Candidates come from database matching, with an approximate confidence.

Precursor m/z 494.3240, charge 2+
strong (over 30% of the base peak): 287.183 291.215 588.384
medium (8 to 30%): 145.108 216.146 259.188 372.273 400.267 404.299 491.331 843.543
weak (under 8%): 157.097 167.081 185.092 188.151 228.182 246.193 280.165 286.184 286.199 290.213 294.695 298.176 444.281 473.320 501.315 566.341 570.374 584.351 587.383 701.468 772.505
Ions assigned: 588.384: y4; 287.183: b2; 291.215: y1; 400.267: b3; 372.273: a3; 404.299: y2; 491.331: y3; 216.146: b1; 145.108: intact tag; 259.188: a2; 188.151: a1; 570.374: y4-H2O; 701.468: y5; 185.092: int(PS); 772.505: y6; 473.320: y3-H2O; 280.165: int(IPS-H2O); 167.081: int(PS-H2O); 294.695: y4++; 286.184: y4-NH3++; 298.176: int(IPS); 584.351: b5; 157.097: int(PS-CO); 566.341: b5-H2O
Candidate: [+144.1021]-AAIPSIK[+144.1021] (confident, 99%)
Mods: an iTRAQ 4-plex tag on the N-terminus and an iTRAQ 4-plex tag on K7 | Calculated mass: 986.6368 Da | Matched intensity: 93% | Source protein: Phosphoglycerate kinase 2 (Pgk2, P09041) | Location: 42-48 | Taxon: Mus musculus

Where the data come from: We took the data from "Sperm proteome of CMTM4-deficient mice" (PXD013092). The sample was prepared from Mus musculus. The proteins had been digested by trypsin. The instrument was Q Exactive.